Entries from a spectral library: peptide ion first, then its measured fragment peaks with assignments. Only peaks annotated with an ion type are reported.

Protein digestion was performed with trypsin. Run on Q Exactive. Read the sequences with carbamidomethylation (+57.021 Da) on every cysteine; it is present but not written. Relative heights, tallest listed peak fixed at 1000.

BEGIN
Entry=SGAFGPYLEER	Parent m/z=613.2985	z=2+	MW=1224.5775
m/z  rel. int.  Ion
120.081  1000  immonium F
136.076  180  immonium Y
145.061  468  b2+
155.082  92  int GP
175.120  272  y1+
216.099  396  b3+
233.128  98  int PY-CO
261.125  52  int PY
304.162  122  y2+
318.144  110  int GPY
546.285  198  y4+
709.345  221  y5+
806.401  531  y6+
846.415  100  y7-NH3+
863.425  755  y7+
1010.494  97  y8+
END
ID confidence: 0.99